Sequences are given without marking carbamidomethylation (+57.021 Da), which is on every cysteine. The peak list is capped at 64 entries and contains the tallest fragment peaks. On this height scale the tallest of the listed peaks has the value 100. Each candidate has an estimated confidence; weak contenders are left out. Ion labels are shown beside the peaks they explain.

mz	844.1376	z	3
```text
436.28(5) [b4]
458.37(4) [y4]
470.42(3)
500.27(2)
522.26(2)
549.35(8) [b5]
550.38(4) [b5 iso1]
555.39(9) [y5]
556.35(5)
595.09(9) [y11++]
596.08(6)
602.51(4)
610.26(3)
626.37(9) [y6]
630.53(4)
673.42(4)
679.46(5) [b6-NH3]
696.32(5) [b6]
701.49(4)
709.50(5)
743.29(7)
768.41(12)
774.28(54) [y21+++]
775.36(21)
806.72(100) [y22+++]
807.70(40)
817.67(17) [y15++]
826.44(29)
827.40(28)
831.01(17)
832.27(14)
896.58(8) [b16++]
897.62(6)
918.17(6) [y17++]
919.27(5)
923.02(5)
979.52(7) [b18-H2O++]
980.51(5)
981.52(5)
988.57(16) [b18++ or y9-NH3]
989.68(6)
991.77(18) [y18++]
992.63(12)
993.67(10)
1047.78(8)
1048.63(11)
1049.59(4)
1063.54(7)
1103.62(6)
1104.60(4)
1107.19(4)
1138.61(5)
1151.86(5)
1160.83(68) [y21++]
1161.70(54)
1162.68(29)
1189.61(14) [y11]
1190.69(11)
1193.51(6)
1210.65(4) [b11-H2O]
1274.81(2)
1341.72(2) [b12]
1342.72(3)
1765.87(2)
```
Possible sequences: {"LPPQIFNSPFSLPSEHLAPPPLK(+4.03)": 0.99}
PTMs: a SILAC label on K23 | Formula: C121H180[2H]4N28O31 | Precursor error: -0.9 ppm | Bond coverage: 11 of 22 | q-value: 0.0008 | Protein match: Probable helicase with zinc finger domain (HELZ, P42694) | Order taken from the database: P3-Q4, N7-S8, P9-L12, P13-H16, P20-K23

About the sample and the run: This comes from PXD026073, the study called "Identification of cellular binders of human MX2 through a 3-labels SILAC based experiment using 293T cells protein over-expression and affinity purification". In terms of species, the sample is from Homo sapiens. Recorded for this sample: strain: 293T; material: cell lysate; extract: streptavidin affinity purification. Enzyme used for proteolysis: trypsin. Note that the instrument was LTQ Orbitrap Velos. Fragment tolerance: 0.5 m/z.